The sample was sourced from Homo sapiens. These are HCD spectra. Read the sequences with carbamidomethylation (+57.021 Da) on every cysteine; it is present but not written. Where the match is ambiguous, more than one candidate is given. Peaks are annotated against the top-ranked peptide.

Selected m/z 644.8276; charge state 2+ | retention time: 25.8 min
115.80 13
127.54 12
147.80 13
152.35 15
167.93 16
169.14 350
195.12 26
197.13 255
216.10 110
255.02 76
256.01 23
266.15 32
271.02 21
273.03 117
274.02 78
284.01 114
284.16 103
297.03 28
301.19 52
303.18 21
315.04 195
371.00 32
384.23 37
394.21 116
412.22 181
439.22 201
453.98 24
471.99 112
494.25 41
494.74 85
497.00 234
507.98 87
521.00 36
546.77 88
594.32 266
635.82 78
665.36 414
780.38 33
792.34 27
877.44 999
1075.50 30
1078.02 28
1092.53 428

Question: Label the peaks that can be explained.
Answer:
mz,ion
303.18,y2
594.32,y5
665.36,y6
780.38,y7
877.44,y8
439.22,y8(2+)
1092.53,y10
546.77,y10(2+)
197.13,b2
284.16,b3
412.22,b4
494.25,y9-18(2+)
494.74,y9-17(2+)
1075.50,y10-17
266.15,b3-18
394.21,b4-18
169.14,a2
384.23,a4
635.82,parent-18(2+)
216.10,int(SQ)

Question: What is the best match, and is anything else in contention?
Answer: PVSQPDAPGHQR
Est. probability: 0.99
Competing matches: none

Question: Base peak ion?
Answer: At m/z 877.44: y8, corresponding to the last 8 residues (PDAPGHQR), charge 1+.

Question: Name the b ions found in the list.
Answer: b2, b3 and b4.

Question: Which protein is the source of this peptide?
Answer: Vascular endothelial growth factor B (VEGFB, P49765), residues 22 to 33.